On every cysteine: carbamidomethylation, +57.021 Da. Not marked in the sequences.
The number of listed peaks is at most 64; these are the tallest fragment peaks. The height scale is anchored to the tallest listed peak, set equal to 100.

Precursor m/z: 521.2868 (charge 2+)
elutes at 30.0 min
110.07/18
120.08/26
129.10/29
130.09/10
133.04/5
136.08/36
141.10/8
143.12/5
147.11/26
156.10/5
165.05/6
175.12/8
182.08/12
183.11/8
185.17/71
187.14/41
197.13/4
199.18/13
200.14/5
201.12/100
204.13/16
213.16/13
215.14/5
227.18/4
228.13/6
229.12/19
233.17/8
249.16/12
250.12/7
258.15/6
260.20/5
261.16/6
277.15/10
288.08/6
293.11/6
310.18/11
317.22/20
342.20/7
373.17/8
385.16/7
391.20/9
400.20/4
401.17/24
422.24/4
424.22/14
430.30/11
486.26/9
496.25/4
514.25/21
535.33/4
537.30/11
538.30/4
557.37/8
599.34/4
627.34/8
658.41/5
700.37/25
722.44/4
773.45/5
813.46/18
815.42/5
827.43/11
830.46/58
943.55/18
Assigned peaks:
- y(1), 147.11
- y(2), 310.18
- y(3), 424.22
- y(4), 537.30
- y(5), 700.37
- y(6), 813.46
- b(2), 229.12
- b(3), 342.20
- y(1)-H2O, 129.10
- y(1)-NH3, 130.09
- a(2), 201.12
- internal YLN, 391.20
- immonium Y, 136.08
Assignment: DIIYLNYK
Posterior probability: 0.99
Molecular formula: C50H76N10O14
Theoretical neutral mass: 1040.5542 Da
Intensity explained: 35%
Bonds covered: 6 of 7
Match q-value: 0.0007
Residues the ladder does not order: D1-I2
Probably co-isolated: VLGDDIIIGK (2+, m/z 521.81): y(2) 204.13, b(2) 213.16, y(3) 317.22, y(4) 430.30, y(6) 658.41, y(7) 773.45, y(8) 830.46, y(9) 943.55

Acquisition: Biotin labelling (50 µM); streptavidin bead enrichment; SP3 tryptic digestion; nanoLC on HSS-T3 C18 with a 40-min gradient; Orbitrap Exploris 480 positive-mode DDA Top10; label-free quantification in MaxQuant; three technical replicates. Recorded for this sample: organism: Plasmodium falciparum; strain: NF54; extract: streptavidin pull-down of biotinylated proteins; method: nanoLC-MS/MS Orbitrap Exploris 480 DDA positive mode. The protein sample was treated with trypsin for digestion. Which fragmentation method? HCD.